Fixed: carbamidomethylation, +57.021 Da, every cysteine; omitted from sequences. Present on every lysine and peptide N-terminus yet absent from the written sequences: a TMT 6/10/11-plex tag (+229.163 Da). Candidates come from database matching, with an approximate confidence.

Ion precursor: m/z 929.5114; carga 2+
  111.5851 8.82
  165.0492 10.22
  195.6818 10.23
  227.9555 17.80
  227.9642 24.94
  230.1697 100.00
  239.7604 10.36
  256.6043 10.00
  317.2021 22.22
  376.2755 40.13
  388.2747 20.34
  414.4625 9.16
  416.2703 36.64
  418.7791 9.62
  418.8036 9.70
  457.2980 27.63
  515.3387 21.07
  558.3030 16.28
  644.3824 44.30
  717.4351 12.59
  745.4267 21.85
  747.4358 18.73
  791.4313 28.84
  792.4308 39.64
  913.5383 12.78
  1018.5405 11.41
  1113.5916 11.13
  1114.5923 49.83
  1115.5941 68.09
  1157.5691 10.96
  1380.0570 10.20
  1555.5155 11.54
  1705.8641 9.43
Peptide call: SVVETPPQPSCAK
Posterior probability: 99%
PTMs: only the fixed ones; Formula: C75[13C]8H138N18[15N]2O25S; Matched intensity: 47%
Matched peaks:
  376.2755 y1
  791.4313 y5
  1113.5916 y8
  317.2021 b1
  416.2703 b2
  515.3387 b3
  644.3824 b4
  745.4267 b5
  388.2747 a2
  717.4351 a5
  230.1697 cleaved tag

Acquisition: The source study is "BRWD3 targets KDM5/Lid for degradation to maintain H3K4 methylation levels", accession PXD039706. The material is from Drosophila melanogaster. Conditions of this sample: material: embryos; time: 18-24 h after egg laying; extract: anti-HA immunoprecipitation; mixed conditions: BRWD3-HA IP and Oregon-R control IP, 3 replicates each. The protease here was trypsin. Measured on Orbitrap Fusion (HCD).